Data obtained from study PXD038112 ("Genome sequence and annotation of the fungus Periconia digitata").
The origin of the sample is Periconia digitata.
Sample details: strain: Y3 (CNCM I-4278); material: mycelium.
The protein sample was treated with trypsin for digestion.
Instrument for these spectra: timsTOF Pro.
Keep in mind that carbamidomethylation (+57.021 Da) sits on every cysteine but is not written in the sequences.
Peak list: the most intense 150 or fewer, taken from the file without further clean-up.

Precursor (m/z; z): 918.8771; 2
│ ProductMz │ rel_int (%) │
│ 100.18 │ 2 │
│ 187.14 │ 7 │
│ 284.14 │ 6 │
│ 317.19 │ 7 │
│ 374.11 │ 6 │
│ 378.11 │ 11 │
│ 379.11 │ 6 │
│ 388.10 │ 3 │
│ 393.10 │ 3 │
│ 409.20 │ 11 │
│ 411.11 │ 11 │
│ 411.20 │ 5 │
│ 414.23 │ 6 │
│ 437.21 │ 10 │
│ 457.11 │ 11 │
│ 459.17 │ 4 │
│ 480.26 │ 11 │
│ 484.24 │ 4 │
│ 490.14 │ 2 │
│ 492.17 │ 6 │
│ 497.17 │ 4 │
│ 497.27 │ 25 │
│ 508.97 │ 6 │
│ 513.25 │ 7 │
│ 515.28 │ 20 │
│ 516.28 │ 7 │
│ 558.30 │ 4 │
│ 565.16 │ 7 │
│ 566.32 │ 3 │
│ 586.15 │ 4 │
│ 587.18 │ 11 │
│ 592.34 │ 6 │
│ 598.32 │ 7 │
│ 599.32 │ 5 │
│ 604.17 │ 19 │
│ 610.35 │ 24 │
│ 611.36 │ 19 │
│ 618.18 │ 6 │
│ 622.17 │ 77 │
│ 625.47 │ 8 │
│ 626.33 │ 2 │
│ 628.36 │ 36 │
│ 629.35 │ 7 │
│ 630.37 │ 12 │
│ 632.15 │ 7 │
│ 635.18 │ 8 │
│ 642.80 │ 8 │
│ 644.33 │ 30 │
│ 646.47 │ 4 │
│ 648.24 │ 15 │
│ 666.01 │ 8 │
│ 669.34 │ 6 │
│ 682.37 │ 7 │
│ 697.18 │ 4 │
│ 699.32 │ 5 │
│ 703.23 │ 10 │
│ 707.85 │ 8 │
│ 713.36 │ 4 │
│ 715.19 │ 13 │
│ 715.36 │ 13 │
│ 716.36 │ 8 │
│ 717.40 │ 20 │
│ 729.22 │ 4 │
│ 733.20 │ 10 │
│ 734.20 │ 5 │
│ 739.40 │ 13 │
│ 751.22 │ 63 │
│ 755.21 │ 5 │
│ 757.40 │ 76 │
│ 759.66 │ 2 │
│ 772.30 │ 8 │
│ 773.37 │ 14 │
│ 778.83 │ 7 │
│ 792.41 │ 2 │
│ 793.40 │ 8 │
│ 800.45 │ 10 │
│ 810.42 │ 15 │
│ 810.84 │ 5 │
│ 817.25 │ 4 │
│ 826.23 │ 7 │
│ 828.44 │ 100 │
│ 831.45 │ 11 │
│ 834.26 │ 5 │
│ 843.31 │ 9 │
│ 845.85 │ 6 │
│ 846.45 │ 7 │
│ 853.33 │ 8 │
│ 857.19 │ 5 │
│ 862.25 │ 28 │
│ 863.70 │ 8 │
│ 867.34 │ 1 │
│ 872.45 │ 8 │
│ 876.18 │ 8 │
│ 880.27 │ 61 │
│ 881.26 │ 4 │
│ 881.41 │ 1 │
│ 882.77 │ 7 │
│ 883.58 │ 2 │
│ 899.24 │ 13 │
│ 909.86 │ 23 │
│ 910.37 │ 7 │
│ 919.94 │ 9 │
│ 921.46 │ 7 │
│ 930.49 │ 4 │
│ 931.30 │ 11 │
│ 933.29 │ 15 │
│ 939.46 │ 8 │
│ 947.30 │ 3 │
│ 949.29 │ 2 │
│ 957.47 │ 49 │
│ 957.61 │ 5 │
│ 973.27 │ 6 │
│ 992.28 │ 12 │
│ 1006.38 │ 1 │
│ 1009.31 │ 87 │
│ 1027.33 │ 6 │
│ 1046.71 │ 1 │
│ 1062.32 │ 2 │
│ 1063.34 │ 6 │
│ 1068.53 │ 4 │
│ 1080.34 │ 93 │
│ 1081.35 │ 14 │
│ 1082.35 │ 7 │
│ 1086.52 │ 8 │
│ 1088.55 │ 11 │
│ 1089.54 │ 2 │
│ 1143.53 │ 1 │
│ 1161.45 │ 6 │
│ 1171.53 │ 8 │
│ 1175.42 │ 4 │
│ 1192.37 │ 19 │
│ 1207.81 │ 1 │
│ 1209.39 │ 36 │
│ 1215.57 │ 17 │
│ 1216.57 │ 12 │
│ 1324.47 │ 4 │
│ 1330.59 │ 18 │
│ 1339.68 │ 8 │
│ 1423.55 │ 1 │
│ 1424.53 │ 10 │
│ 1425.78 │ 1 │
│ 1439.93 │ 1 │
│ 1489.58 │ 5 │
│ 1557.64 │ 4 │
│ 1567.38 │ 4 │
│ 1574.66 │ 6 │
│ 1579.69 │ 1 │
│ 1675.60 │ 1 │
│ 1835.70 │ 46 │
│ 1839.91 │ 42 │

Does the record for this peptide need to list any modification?
None.

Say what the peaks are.
y3 +DDE at 378.11 | y5 +DE at 622.17 | y6 +E at 751.22 | y7 +E at 880.27 | y8 +E at 1009.31 | y9 +A at 1080.34 | y10 +E at 1209.39 | b4 at 414.23 | b5 +T at 515.28 | b6 +L at 628.36 | b7 +E at 757.40 | b8 +A at 828.44 | b9 +E at 957.47 | b10 +E at 1086.52 | b11 +E at 1215.57 | b12 +D at 1330.59 | b14 +ED at 1574.66 | y5-H2O at 604.17 | y6-H2O at 733.20 | y7-H2O at 862.25 | y9-H2O at 1062.32 | b5-H2O at 497.27 | b6-H2O at 610.35 | b7-H2O at 739.40 | b8-H2O at 810.42 | b9-H2O at 939.46 | b10-H2O at 1068.53 | b14-NH3 at 1557.64 | a8 at 800.45 | parent-H2O(2+) at 909.86 | internal EED at 374.11 | internal EAEE at 459.17 | b5 iso1 at 516.28 | b6-H2O iso1 at 611.36 | y6-H2O iso1 at 734.20 | parent-H2O(2+) iso1 at 910.37 | y9 iso1 at 1081.35 | y9 iso2 at 1082.35 | b11 iso1 at 1216.57

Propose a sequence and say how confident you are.
1. IAQTTLEAEEEDEDDE	almost certain

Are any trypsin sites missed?
Missed sites: 0.